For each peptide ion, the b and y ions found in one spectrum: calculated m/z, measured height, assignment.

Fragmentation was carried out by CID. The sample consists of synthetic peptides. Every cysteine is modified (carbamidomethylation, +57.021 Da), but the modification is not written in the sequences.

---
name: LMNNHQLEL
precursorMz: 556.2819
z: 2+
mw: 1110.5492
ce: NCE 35
mz_array: [245.132, 261.145, 305.642, 320.177, 359.175, 369.671, 374.229, 377.198, 426.213, 434.220, 473.218, 490.735, 499.740, 502.287, 610.277, 639.346, 738.335, 753.389, 851.419, 867.432, 980.462, 998.472]
intensity_array: [0.06, 0.04, 0.01, 0.01, 0.01, 0.01, 0.02, 0.01, 0.03, 0.06, 0.08, 1.00, 0.07, 0.02, 0.04, 0.01, 0.05, 0.02, 0.33, 0.20, 0.12, 0.02]
assignment: ["b2", "y2", "b5(2+)", "y5(2+)", "b3", "b6(2+)", "y3", "y6(2+)", "b7(2+)", "y7(2+)", "b4", "b8(2+)", "y8(2+)", "y4", "b5", "y5", "b6", "y6", "b7", "y7", "b8", "y8"]

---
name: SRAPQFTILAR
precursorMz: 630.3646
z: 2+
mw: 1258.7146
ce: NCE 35
mz_array: [244.140, 246.156, 287.190, 315.178, 344.182, 359.240, 360.724, 394.706, 412.230, 424.753, 451.248, 472.324, 473.279, 507.790, 508.798, 540.289, 543.309, 573.372, 586.849, 687.357, 720.440, 788.405, 848.499, 901.489, 945.552, 1014.573, 1016.589, 1085.610]
intensity_array: [0.25, 0.05, 0.06, 0.10, 0.01, 0.10, 0.02, 0.05, 0.01, 0.01, 0.08, 0.10, 0.26, 0.04, 0.07, 0.08, 0.02, 0.22, 0.08, 0.08, 0.42, 0.15, 0.15, 0.38, 1.00, 0.27, 0.86, 0.49]
assignment: ["b2", "y2", "y5(2+)", "b3", "b6(2+)", "y3", "y6(2+)", "b7(2+)", "b4", "y7(2+)", "b8(2+)", "y4", "y8(2+)", "b9(2+)", "y9(2+)", "b5", "b10(2+)", "y5", "y10(2+)", "b6", "y6", "b7", "y7", "b8", "y8", "b9", "y9", "b10"]

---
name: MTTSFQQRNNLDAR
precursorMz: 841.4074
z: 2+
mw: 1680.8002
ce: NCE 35
mz_array: [246.156, 334.143, 361.183, 421.175, 474.267, 490.735, 493.760, 557.789, 568.244, 588.310, 631.323, 661.320, 674.839, 696.302, 702.353, 718.833, 754.352, 824.361, 858.454, 980.462, 986.513, 1094.505, 1208.548, 1321.632, 1348.672, 1436.659, 1449.719, 1507.696]
intensity_array: [0.25, 0.01, 0.01, 0.01, 0.01, 0.01, 0.01, 0.01, 0.01, 0.02, 0.01, 0.01, 0.01, 0.01, 0.05, 0.01, 0.01, 0.16, 0.01, 0.03, 0.01, 0.01, 0.02, 0.03, 0.01, 1.00, 0.01, 0.05]
assignment: ["y2", "b3", "y3", "b4", "y4", "b8(2+)", "y8(2+)", "y9(2+)", "b5", "y5", "y10(2+)", "b11(2+)", "y11(2+)", "b6", "y6", "b12(2+)", "b13(2+)", "b7", "y7", "b8", "y8", "b9", "b10", "b11", "y11", "b12", "y12", "b13"]

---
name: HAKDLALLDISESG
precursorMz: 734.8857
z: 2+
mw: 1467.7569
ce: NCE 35
mz_array: [209.103, 292.114, 337.198, 375.219, 379.146, 431.761, 452.225, 489.274, 492.230, 545.816, 565.309, 589.332, 607.257, 630.838, 636.346, 653.854, 666.356, 697.370, 720.341, 749.430, 833.425, 862.515, 904.462, 977.541, 1017.546, 1090.625, 1132.573, 1177.658, 1260.668, 1306.700, 1331.705]
intensity_array: [0.02, 0.04, 0.02, 0.03, 0.15, 0.08, 0.04, 0.46, 0.20, 0.45, 0.18, 0.23, 0.24, 0.12, 0.36, 0.96, 0.03, 0.56, 0.24, 0.49, 0.14, 1.00, 0.08, 0.71, 0.05, 0.75, 0.01, 0.15, 0.11, 0.02, 0.05]
assignment: ["b2", "y3", "b3", "b7(2+)", "y4", "b8(2+)", "b4", "b9(2+)", "y5", "b10(2+)", "b5", "b11(2+)", "y6", "y12(2+)", "b6", "b12(2+)", "y13(2+)", "b13(2+)", "y7", "b7", "y8", "b8", "y9", "b9", "y10", "b10", "y11", "b11", "y12", "b12", "y13"]

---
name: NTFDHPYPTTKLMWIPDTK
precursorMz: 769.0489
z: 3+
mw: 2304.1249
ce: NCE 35
mz_array: [248.160, 287.166, 308.130, 363.166, 363.187, 380.205, 438.188, 460.240, 478.193, 502.268, 537.238, 566.315, 573.324, 587.762, 615.252, 616.839, 651.809, 667.363, 708.351, 712.305, 715.889, 759.404, 773.872, 797.421, 845.947, 866.911, 875.368, 890.444, 914.477, 923.453, 971.980, 971.990, 972.421, 1003.528, 1029.493, 1073.469, 1080.017, 1131.623, 1174.516, 1232.671, 1302.611, 1333.718, 1415.695, 1430.771, 1546.736, 1593.834, 1732.815, 1845.899]
intensity_array: [0.23, 0.01, 0.01, 0.02, 0.02, 0.01, 0.01, 0.29, 0.04, 0.02, 0.02, 0.03, 0.12, 0.01, 0.11, 0.04, 0.06, 0.02, 0.27, 0.06, 0.06, 0.38, 0.01, 0.02, 0.30, 0.16, 0.16, 0.28, 0.24, 0.55, 0.15, 0.15, 0.13, 0.24, 1.00, 0.05, 0.04, 0.04, 0.09, 0.03, 0.04, 0.01, 0.01, 0.01, 0.01, 0.01, 0.01, 0.01]
assignment: ["y2", "y5(2+)", "b5(2+)", "b3", "y3", "y6(2+)", "b7(2+)", "y4", "b4", "y8(2+)", "b9(2+)", "y9(2+)", "y5", "b10(2+)", "b5", "y10(2+)", "b11(2+)", "y11(2+)", "b12(2+)", "b6", "y12(2+)", "y6", "b13(2+)", "y13(2+)", "y14(2+)", "b14(2+)", "b7", "y7", "y15(2+)", "b15(2+)", "b16(2+)", "y16(2+)", "b8", "y8", "b17(2+)", "b9", "b18(2+)", "y9", "b10", "y10", "b11", "y11", "b12", "y12", "b13", "y13", "b14", "b15"]

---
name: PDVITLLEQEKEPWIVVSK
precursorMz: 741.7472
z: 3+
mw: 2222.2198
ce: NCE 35
mz_array: [213.087, 234.145, 273.186, 312.155, 333.213, 366.226, 414.753, 425.239, 432.282, 479.274, 526.287, 543.321, 545.366, 633.851, 639.371, 671.872, 698.372, 731.445, 736.393, 746.898, 752.455, 792.935, 828.498, 881.498, 946.014, 956.543, 957.540, 995.548, 1009.556, 1039.064, 1085.635, 1138.599, 1214.678, 1266.694, 1342.737, 1395.737, 1471.779, 1584.863]
intensity_array: [0.06, 0.02, 0.01, 0.21, 0.05, 0.01, 0.09, 0.10, 0.05, 0.01, 0.06, 0.03, 0.03, 0.01, 0.09, 0.04, 0.12, 0.03, 0.01, 0.01, 0.05, 0.31, 0.28, 0.04, 0.02, 1.00, 0.37, 0.03, 0.01, 0.01, 0.06, 0.03, 0.02, 0.01, 0.01, 0.06, 0.01, 0.01]
assignment: ["b2", "y2", "y5(2+)", "b3", "y3", "y6(2+)", "y7(2+)", "b4", "y4", "y8(2+)", "b5", "y9(2+)", "y5", "b11(2+)", "b6", "y11(2+)", "b12(2+)", "y6", "y12(2+)", "b13(2+)", "b7", "y13(2+)", "y7", "b8", "b16(2+)", "y16(2+)", "y8", "b17(2+)", "b9", "b18(2+)", "y9", "b10", "y10", "b11", "y11", "b12", "y12", "y13"]

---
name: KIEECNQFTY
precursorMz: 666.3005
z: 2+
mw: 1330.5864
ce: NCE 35
mz_array: [242.186, 283.129, 330.655, 371.229, 430.197, 451.705, 500.271, 525.240, 558.256, 575.763, 660.302, 672.299, 774.345, 832.329, 902.404, 961.372, 1049.472, 1090.415, 1150.520, 1203.499]
intensity_array: [0.02, 0.25, 0.01, 0.07, 0.06, 0.01, 0.08, 0.06, 0.08, 1.00, 0.02, 0.01, 0.07, 0.05, 0.23, 0.09, 0.50, 0.04, 0.22, 0.01]
assignment: ["b2", "y2", "b5(2+)", "b3", "y3", "b7(2+)", "b4", "b8(2+)", "y4", "b9(2+)", "b5", "y5", "b6", "y6", "b7", "y7", "b8", "y8", "b9", "y9"]

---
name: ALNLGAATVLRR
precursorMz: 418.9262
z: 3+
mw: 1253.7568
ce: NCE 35
mz_array: [166.114, 175.119, 185.128, 222.656, 272.190, 299.171, 322.714, 331.220, 358.232, 393.751, 412.255, 422.262, 444.304, 469.277, 478.804, 535.825, 540.314, 540.830, 543.373, 592.367, 611.351, 644.420, 712.399, 715.457, 843.516, 924.551]
intensity_array: [0.01, 0.01, 0.07, 0.01, 0.01, 0.04, 0.01, 0.01, 0.01, 0.02, 0.02, 0.01, 0.01, 0.01, 0.11, 1.00, 0.01, 0.01, 0.01, 0.01, 0.01, 0.01, 0.01, 0.01, 0.01, 0.01]
assignment: ["y2(2+)", "y1", "b2", "y3(2+)", "y4(2+)", "b3", "y5(2+)", "y2", "y6(2+)", "y7(2+)", "b4", "y8(2+)", "y3", "b5", "y9(2+)", "y10(2+)", "b6", "b11(2+)", "y4", "y11(2+)", "b7", "y5", "b8", "y6", "y8", "b10"]